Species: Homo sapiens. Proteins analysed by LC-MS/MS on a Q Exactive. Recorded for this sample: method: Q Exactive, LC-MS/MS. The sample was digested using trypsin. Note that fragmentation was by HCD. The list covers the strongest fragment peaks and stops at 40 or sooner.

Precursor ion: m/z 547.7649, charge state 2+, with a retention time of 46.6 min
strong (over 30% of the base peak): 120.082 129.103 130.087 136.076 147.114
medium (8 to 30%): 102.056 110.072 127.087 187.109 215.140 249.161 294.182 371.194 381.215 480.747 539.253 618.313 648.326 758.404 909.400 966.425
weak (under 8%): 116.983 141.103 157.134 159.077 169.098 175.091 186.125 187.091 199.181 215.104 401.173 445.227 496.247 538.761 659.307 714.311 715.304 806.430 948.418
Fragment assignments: {"147.114": "y1 +K", "294.182": "y2 +F", "381.215": "y3 +S", "496.247": "y4 +D", "659.307": "y5 +Y", "909.400": "y7 +SY", "966.425": "y8 +G", "186.125": "b2 +KG", "714.311": "b6", "401.173": "b7²⁺ +S", "948.418": "b8 +F", "129.103": "y1-H2O", "130.087": "y1-NH3", "169.098": "b2-NH3", "538.761": "precursor-H2O²⁺", "539.253": "precursor-NH3²⁺", "120.082": "Imm-F", "136.076": "Imm-Y"}
Peptide matches: {"KGSYYDSFK": 0.99}
Calculated mass: 1093.5080 Da
Explained intensity: 66%
Backbone bonds with an ion: 7 of 8
Protein's organism: Homo sapiens